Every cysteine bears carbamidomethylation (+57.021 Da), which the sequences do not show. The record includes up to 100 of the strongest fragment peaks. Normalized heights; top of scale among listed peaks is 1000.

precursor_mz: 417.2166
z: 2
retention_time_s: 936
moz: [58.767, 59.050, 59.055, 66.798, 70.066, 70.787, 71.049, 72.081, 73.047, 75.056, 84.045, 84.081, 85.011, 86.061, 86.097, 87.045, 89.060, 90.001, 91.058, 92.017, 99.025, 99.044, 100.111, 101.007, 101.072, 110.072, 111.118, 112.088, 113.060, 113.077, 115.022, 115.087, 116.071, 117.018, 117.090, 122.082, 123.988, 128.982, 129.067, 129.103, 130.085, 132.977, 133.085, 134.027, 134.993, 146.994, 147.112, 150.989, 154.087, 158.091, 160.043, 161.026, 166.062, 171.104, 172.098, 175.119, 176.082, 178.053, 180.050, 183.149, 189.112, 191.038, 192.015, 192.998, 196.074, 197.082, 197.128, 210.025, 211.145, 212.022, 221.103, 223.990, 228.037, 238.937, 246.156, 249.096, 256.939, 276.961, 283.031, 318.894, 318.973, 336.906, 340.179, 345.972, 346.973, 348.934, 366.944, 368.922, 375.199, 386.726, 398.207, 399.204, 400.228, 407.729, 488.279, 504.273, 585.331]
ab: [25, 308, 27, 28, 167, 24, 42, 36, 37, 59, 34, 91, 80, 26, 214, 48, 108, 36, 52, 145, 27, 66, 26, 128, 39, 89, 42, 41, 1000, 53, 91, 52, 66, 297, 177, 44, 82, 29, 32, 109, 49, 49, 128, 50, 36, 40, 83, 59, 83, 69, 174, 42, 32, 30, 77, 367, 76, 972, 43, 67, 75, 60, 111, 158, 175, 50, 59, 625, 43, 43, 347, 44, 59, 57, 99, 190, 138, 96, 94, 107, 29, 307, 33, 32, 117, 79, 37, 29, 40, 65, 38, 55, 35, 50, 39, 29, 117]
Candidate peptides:
* [Gln->pyro-Glu]-QHPIEAR - 98%
PTMs: cyclisation to pyroglutamate on the N-terminus
Elemental formula: C36H56N12O11
Calculated mass: 832.4192 Da
Error: -0.6 ppm
Observed mass: 832.419 Da
Residues whose order the peaks leave open: Q1-H2
Peak annotations: imm P at 70.066 | a1 at 84.045 | imm L/I at 86.097 | imm Q at 101.072 | imm H at 110.072 | imm R-NH3 at 112.088 | y1-NH3 at 158.091 | y1 at 175.119 | a2 at 221.103 | y2 at 246.156 | b2 at 249.096 | y3 at 375.199 | y4 at 488.279 | y5 at 585.331

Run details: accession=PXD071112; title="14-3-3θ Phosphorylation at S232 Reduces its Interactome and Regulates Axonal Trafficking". This sample is of Mus musculus origin. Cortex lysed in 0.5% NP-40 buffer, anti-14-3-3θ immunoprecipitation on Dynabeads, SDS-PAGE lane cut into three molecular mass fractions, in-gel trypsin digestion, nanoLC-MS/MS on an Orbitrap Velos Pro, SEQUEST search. Sample conditions: material: cerebral cortex; genotype: 14-3-3θ S232D knock-in; sex: male; time: 3 months of age; extract: anti-14-3-3θ immunoprecipitation. Peptides were produced with trypsin as the protease. Spectra from LTQ Orbitrap Velos, fragmentation method HCD.